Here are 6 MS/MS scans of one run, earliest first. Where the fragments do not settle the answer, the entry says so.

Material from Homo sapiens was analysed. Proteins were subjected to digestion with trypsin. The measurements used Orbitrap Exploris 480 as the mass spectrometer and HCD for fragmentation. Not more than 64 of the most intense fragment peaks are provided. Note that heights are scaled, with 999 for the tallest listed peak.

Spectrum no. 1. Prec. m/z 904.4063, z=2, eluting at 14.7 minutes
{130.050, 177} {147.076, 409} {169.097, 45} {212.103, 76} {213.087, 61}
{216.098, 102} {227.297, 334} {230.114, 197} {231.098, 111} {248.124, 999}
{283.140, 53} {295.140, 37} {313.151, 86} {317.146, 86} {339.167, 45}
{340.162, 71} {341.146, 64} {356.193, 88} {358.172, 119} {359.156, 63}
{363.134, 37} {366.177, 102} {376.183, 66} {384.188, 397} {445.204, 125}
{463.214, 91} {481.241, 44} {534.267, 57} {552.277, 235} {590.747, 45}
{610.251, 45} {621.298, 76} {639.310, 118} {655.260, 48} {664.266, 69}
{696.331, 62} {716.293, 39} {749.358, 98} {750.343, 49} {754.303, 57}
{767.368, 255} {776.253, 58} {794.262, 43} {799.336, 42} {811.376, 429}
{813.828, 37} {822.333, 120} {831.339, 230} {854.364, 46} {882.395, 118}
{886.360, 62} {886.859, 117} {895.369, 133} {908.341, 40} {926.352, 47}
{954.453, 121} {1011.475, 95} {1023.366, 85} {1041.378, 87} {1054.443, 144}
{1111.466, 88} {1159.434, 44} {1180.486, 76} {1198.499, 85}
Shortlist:
- GEP(+15.99)GSAGPQGPPGPSGEEGK	25%
- GEPGSAGP(+15.99)QGPPGPSGEEGK	15%
- another sequence or form	60%
Positional isomers that this scan does not fully resolve.
Annotation, assuming the first:
811.376  y(18)^2
854.364  b(10)
954.453  y(10)
1011.475  y(11)

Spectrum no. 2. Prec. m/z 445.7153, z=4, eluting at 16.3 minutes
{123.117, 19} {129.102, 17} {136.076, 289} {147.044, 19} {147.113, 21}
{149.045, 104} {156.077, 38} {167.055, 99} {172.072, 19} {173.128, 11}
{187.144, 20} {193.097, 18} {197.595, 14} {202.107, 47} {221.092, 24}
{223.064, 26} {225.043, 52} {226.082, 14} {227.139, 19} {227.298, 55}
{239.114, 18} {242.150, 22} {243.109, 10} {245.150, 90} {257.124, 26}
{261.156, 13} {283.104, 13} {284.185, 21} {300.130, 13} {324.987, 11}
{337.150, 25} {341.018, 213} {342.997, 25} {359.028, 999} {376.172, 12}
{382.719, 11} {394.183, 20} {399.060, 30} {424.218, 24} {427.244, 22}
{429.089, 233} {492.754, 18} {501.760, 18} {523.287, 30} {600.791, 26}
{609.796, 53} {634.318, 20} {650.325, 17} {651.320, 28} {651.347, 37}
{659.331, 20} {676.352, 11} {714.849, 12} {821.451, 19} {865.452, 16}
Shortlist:
- YGNQVSEHTLGTVHTH	99%
Annotation:
136.076  Imm-Y
156.077  y(1)
193.097  a(2)
197.595  y(3)^2
221.092  b(2)
239.114  y(2)-18
257.124  y(2)
300.130  internal GNQ
376.172  y(3)-18
394.183  y(3)
492.754  y(9)-18^2
501.760  y(9)^2
600.791  y(11)-18^2
609.796  y(11)^2
650.325  y(12)-18^2
651.320  y(6)
659.331  y(12)^2
714.849  y(13)-17^2
865.452  y(8)

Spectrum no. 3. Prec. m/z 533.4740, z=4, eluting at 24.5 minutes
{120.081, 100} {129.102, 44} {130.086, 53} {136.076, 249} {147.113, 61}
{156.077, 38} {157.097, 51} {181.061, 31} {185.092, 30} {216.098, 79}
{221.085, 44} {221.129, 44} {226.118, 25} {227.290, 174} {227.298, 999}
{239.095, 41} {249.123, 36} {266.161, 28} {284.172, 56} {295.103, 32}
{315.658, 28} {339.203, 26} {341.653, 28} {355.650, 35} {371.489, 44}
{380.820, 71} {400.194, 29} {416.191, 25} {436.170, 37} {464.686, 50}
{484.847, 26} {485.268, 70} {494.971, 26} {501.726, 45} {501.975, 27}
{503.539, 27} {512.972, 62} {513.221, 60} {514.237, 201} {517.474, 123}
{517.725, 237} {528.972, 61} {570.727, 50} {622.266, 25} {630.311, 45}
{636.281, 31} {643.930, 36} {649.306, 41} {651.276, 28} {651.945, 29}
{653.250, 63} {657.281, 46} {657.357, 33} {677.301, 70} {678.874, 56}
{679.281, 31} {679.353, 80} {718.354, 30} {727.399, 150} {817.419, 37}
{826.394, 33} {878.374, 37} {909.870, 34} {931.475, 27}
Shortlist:
- PSQMEHAMETM(+31.99)M(+15.99)FTFHK	20%
- PSQMEHAM(+31.99)ETMM(+15.99)FTFHK	15%
- another sequence or form	65%
Positional isomers that this scan does not fully resolve.
Annotation, assuming the first:
120.081  Imm-F
129.102  y(1)-18
130.086  y(1)-17
147.113  y(1)
157.097  a(2)
185.092  b(2)
266.161  y(2)-18
284.172  y(2)
355.650  b(6)^2
517.474  parent-64^4
517.725  parent-64^4 M+1
528.972  parent-18^4
653.250  b(11)^2
679.353  y(5)
826.394  y(6)
909.870  y(14)^2

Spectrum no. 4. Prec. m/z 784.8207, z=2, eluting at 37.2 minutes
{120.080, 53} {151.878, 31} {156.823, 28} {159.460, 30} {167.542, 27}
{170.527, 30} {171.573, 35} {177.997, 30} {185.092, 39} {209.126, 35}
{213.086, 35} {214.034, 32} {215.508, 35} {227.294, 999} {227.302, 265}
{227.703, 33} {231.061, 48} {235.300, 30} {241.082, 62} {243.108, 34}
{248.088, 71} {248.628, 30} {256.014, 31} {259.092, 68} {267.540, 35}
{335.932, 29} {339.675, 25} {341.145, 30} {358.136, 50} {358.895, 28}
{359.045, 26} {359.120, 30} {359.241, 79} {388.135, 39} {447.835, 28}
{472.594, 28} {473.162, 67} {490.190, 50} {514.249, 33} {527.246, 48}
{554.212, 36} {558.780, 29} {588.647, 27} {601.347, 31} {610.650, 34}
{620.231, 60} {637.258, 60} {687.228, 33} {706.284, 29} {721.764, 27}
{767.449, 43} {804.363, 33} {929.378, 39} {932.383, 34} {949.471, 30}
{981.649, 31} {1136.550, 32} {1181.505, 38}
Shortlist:
- EEEPSSSSVFNQND	90%
Annotation:
120.080  Imm-F
231.061  y(2)-17
241.082  b(2)-18
248.088  y(2)
259.092  b(2)
358.136  y(3)-18
359.120  y(3)-17
388.135  b(3)
473.162  y(4)-17
490.190  y(4)
554.212  b(5)-18
620.231  y(5)-17
637.258  y(5)
932.383  b(9)
1181.505  y(11)

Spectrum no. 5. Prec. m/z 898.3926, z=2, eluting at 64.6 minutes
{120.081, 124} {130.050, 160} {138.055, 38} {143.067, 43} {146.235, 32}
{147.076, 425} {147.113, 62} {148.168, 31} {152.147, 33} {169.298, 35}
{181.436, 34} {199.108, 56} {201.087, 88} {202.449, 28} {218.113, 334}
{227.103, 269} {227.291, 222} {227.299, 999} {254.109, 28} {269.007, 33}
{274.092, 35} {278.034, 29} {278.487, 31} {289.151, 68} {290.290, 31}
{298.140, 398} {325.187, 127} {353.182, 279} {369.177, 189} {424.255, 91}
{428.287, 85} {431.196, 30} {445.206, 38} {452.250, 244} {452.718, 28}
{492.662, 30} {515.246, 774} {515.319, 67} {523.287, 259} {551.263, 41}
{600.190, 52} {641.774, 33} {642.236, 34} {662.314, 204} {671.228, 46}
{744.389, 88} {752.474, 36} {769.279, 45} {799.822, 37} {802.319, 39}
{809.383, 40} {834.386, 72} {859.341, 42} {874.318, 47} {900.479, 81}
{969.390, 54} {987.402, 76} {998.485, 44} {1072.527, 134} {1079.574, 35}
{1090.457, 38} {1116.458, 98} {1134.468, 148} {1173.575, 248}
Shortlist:
- LSGGDDDAAGQFFPEAAQ	90%
Annotation:
120.081  Imm-F
130.050  y(1)-17
147.076  y(1)
201.087  y(2)-17
218.113  y(2)
289.151  y(3)
298.140  internal PEA
369.177  internal PEAA
445.206  internal FPEA
515.246  y(5)
642.236  b(7)-18
662.314  y(6)
802.319  b(9)
809.383  y(7)
859.341  b(10)
969.390  b(11)-18
987.402  b(11)
1116.458  b(12)-18
1134.468  b(12)

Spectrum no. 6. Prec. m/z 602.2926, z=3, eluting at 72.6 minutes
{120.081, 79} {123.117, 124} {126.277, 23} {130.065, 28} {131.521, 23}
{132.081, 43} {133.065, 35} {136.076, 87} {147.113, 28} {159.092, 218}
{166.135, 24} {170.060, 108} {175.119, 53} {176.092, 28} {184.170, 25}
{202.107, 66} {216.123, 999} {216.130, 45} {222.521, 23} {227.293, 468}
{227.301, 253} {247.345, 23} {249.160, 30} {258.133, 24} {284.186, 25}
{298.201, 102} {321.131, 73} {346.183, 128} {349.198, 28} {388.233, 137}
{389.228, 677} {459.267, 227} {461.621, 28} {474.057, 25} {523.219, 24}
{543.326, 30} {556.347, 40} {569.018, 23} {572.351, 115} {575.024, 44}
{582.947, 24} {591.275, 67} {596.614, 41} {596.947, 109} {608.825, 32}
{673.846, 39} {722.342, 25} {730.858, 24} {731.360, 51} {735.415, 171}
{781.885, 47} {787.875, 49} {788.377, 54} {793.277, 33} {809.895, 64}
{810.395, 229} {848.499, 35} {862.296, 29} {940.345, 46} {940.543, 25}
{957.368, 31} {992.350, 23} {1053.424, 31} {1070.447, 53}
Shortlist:
- WGTDEAQFIYILGNR with a sodium ion in place of a proton (+21.982 Da) (unlocalised)	90%
Annotation:
120.081  Imm-F
136.076  Imm-Y
159.092  Imm-W
175.119  y(1)
346.183  y(3)
459.267  y(4)
572.351  y(5)
596.614  parent-17^3
722.342  y(12)-17^2
730.858  y(12)^2
735.415  y(6)
793.277  b(7)-17
809.895  y(14)^2
848.499  y(7)
940.345  b(8)-17
957.368  b(8)
1053.424  b(9)-17
1070.447  b(9)